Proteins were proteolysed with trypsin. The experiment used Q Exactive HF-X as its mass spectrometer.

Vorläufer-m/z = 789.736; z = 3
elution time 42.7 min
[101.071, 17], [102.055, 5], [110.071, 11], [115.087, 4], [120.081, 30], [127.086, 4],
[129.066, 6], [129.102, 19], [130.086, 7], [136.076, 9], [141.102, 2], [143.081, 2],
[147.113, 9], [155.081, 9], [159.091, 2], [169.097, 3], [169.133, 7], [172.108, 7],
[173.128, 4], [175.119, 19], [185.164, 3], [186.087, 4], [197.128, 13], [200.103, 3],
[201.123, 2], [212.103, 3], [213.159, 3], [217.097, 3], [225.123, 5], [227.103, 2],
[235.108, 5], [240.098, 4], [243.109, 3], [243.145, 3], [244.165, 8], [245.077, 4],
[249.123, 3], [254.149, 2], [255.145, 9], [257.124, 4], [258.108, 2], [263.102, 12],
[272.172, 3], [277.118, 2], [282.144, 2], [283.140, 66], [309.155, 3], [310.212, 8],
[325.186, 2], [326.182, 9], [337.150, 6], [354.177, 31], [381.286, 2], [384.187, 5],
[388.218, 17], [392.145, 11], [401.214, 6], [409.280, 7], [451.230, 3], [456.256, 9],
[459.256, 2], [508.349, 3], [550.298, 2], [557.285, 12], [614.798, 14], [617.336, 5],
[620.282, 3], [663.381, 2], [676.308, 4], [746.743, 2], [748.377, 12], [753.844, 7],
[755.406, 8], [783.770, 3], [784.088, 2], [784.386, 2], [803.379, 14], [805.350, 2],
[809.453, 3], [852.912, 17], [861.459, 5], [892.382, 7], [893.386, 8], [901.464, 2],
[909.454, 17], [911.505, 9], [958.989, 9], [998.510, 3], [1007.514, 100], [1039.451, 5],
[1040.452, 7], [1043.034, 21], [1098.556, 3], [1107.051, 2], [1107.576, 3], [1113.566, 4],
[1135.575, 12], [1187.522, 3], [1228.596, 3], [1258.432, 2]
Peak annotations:
m/z 175.119: y1 +R
m/z 401.214: y3 +PE
m/z 755.406: y7
m/z 911.505: y8 +R
m/z 456.256: y8²⁺
m/z 1113.566: y10 +SD
m/z 557.285: y10²⁺
m/z 1228.596: y11 +D
m/z 614.798: y11²⁺
m/z 753.844: y13²⁺ +YD
m/z 803.379: y14²⁺ +V
m/z 852.912: y15²⁺ +V
m/z 909.454: y16²⁺ +L
m/z 958.989: y17²⁺ +V
m/z 1007.514: y18²⁺ +P
m/z 1043.034: y19²⁺ +A
m/z 1135.575: y21²⁺ +GQ
m/z 155.081: b2 +PG
m/z 283.140: b3 +Q
m/z 354.177: b4 +A
m/z 451.230: b5 +P
m/z 550.298: b6 +V
m/z 663.381: b7 +L
m/z 384.187: y3-NH3
m/z 998.510: y18-H2O²⁺
m/z 1098.556: y20-NH3²⁺
m/z 337.150: b4-NH3
m/z 127.086: a2
m/z 255.145: a3
m/z 326.182: a4
m/z 141.102: int(AP-CO)
m/z 169.097: int(AP)
m/z 169.133: int(PV-CO)
m/z 172.108: int(QA-CO)
m/z 185.164: int(VL-CO)
m/z 186.087: int(GQ)
m/z 197.128: int(PV)
m/z 200.103: int(QA)
m/z 213.159: int(VL)
m/z 227.103: int(PE)
m/z 257.124: int(GQA)
m/z 310.212: int(PVL)
m/z 409.280: int(PVLV)
m/z 508.349: int(PVLVV)
m/z 101.071: imm Q
m/z 102.055: imm E
m/z 136.076: imm Y
Leading candidate: PGQAPVLVVYDDSDRPSGIPER
Confidence in the match: good
Cleavages seen: 15 of 21; Residues whose order the peaks leave open: Y10-D11, S13-D14, P16-I19, P20-E21